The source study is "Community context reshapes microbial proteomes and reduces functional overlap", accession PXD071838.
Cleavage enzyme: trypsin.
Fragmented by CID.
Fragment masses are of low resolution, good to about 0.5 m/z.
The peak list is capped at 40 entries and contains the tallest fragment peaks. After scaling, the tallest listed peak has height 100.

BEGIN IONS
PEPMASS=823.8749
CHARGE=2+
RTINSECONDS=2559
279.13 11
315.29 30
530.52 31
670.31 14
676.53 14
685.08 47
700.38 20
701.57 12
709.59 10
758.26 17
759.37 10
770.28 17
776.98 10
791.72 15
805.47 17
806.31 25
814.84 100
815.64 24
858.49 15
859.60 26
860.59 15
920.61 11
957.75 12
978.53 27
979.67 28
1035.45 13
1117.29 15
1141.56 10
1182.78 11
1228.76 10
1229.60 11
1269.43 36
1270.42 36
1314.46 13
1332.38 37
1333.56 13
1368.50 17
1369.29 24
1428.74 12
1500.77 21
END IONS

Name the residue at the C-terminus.
Lysine (K).

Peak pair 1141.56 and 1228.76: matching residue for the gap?
Observed difference: 87.20. Matching residue: serine (S). Residue mass: 87.03.

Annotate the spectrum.
315.29 = y3; 530.52 = y5; 758.26 = y7; 759.37 = y7 13C; 814.84 = prec-H2O^2+; 978.53 = y9; 1117.29 = b10; 1141.56 = y10; 1228.76 = y11; 1314.46 = b12-H2O; 1332.38 = b12; 1333.56 = b12 13C; 1428.74 = y13; 1500.77 = b14

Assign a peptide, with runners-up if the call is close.
AM[Oxidation]AESYGYDISQPAK, 99%

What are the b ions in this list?
b10, b12 and b14.

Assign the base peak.
Peak at m/z 814.84, assigned prec-H2O^2+: the whole peptide after loss of water.